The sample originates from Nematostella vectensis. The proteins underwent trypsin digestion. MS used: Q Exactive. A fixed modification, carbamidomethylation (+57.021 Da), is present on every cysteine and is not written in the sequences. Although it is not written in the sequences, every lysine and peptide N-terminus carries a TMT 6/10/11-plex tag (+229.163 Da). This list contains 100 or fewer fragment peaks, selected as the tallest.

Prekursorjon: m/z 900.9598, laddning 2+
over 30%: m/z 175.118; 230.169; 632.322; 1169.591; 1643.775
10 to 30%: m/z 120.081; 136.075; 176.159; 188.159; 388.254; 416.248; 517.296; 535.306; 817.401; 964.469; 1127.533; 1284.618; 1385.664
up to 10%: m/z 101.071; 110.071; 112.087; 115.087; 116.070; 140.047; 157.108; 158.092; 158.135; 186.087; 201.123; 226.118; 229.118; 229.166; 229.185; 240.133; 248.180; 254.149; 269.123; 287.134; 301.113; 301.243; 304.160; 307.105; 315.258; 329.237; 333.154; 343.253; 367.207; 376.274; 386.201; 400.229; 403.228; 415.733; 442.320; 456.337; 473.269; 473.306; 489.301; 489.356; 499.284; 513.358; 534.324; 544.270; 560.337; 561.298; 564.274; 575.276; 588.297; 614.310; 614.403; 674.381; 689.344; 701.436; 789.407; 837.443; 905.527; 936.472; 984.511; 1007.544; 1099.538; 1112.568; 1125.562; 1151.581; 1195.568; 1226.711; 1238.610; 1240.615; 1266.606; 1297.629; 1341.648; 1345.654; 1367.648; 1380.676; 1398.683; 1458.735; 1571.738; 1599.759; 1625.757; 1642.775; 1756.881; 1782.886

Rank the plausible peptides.
WTN(deam)GQFYLGTVER
Confidence: confident
Other contenders: n/a

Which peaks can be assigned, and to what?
[(101.07, "imm. Q"), (112.09, "imm. R-NH3"), (120.08, "imm. F"), (136.08, "imm. Y"), (157.11, "y1-H2O"), (158.09, "y1-NH3"), (175.12, "y1"), (186.09, "int GQ"), (201.12, "int TV"), (229.12, "int VE"), (230.17, "whole tag"), (287.13, "y2-NH3"), (301.11, "int N(deam)GQ"), (304.16, "y2"), (333.15, "int GQF"), (386.20, "y3-NH3"), (388.25, "a1"), (403.23, "y3"), (416.25, "b1"), (489.30, "a2"), (499.28, "b2-H2O"), (517.30, "b2"), (544.27, "y5-NH3"), (561.30, "y5"), (614.31, "b3-H2O"), (632.32, "b3"), (674.38, "y6"), (689.34, "b4"), (789.41, "a5"), (817.40, "b5"), (837.44, "y7"), (936.47, "a6"), (964.47, "b6"), (984.51, "y8"), (1099.54, "a7"), (1112.57, "y9"), (1127.53, "b7"), (1151.58, "y10-H2O"), (1169.59, "y10"), (1240.62, "b8"), (1266.61, "y11-H2O"), (1284.62, "y11"), (1297.63, "b9"), (1367.65, "y12-H2O"), (1380.68, "b10-H2O"), (1385.66, "y12"), (1398.68, "b10")]

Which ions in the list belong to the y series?
y1, y2, y3, y5, y6, y7, y8, y9, y10, y11 and y12.

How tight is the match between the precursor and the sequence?
A theoretical m/z of 900.9595 puts the error at +0.3 ppm.